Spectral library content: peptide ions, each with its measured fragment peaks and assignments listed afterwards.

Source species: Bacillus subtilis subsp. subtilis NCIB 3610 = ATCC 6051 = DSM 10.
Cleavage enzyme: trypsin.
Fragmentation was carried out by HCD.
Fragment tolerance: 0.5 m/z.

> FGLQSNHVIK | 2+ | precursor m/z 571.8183
201.1 / 23
205.1 / 52 b2
209.1 / 18
211.1 / 18
212.1 / 28
213.1 / 22
217.2 / 27
223.2 / 28
224.2 / 29
225.2 / 24
227.1 / 24
228.1 / 19
231.1 / 28
235.2 / 19
237.2 / 22
242.0 / 25
243.1 / 32
252.1 / 18
254.1 / 18
258.1 / 25
259.0 / 18
260.2 / 59 y2
261.2 / 23
268.1 / 36
272.2 / 18
283.2 / 42
284.1 / 17
285.1 / 21
286.1 / 67
288.0 / 18
304.1 / 20
310.2 / 31
311.1 / 31
312.2 / 42
318.2 / 23 b3
321.1 / 17
328.1 / 20
329.2 / 20
339.1 / 33
342.1 / 36
343.3 / 18
359.2 / 32 y3
360.2 / 18
363.9 / 21
371.2 / 23
372.2 / 17
373.2 / 17
381.2 / 21
399.1 / 60
404.4 / 35
415.2 / 25
420.2 / 24
425.2 / 21
438.2 / 29
442.2 / 29
444.1 / 26
457.3 / 27
459.0 / 20
467.0 / 21
468.2 / 21
469.7 / 55 y8++
473.3 / 19
487.2 / 55
496.3 / 22 y4
498.4 / 34 y9++
500.2 / 64
529.3 / 23
538.1 / 19
544.0 / 20
549.1 / 20
554.2 / 47
555.1 / 19
562.4 / 22
563.3 / 44
566.3 / 23
610.2 / 20
613.3 / 78
614.2 / 18
662.2 / 17
679.3 / 19 y6-H2O
697.3 / 81 y6
698.4 / 22 y6 isotope
705.4 / 17
708.3 / 23
726.4 / 100
727.4 / 20
736.3 / 18
756.2 / 22
775.4 / 19
784.2 / 20 b7
808.3 / 38
816.3 / 21
825.3 / 61 y7
833.3 / 24
839.4 / 21
883.2 / 26
926.4 / 28
938.5 / 52 y8
995.5 / 33 y9
996.5 / 29
Confidence: firm